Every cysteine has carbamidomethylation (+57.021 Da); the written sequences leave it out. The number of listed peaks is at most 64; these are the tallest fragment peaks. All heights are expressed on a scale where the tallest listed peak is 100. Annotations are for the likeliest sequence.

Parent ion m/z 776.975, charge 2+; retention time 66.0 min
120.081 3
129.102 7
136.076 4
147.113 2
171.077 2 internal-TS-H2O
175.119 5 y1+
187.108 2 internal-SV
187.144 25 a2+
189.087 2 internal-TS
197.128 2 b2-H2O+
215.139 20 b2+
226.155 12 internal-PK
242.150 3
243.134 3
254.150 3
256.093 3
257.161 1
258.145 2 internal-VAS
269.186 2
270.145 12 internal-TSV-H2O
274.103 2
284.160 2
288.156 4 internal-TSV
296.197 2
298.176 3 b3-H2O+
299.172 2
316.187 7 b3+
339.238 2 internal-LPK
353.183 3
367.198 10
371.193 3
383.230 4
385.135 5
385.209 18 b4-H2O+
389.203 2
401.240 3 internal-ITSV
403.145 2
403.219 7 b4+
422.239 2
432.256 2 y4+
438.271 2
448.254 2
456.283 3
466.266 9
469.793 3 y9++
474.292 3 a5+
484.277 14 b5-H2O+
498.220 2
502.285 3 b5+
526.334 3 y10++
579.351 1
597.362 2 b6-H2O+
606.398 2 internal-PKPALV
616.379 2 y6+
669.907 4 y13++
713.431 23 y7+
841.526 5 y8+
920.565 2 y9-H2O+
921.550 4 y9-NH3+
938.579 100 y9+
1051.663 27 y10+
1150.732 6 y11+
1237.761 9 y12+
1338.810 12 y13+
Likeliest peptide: TITSVLPKPALVASR (0.99)
Chemical formula: C70H125N19O20
Theoretical neutral mass: 1551.9348 Da
Protein: Carbamoyl-phosphate synthase [ammonia], mitochondrial (CPS1, P31327)
Taxon: Homo sapiens

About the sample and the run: The sample originates from Homo sapiens. Method used for fragmentation: HCD.